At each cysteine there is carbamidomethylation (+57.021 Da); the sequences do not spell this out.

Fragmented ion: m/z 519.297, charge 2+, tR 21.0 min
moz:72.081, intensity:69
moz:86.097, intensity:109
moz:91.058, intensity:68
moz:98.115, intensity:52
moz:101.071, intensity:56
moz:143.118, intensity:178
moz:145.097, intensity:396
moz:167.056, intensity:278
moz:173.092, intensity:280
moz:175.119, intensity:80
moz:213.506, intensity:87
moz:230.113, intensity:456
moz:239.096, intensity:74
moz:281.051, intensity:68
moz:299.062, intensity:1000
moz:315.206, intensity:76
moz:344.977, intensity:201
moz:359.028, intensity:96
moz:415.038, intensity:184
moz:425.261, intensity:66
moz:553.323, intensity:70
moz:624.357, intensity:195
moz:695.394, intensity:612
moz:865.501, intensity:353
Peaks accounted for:
m/z 175.119: y1 +R
m/z 425.261: y3 +HL
m/z 553.323: y4 +Q
m/z 624.357: y5 +A
m/z 695.394: y6 +A
m/z 865.501: y8 +GI
m/z 173.092: b2 +TA
m/z 230.113: b3 +G
m/z 145.097: a2
m/z 86.097: immonium L/I
m/z 101.071: immonium Q
Peptide candidates:
* TAGIAAQHLR [0.99]
PTMs: none
Calculated mass: 1036.5778 Da

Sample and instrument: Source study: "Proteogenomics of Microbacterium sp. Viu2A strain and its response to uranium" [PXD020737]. The sample material stems from Microbacterium sp. Sample details: strain: Viu2A. enzyme=trypsin. The measurements were made on Q Exactive HF.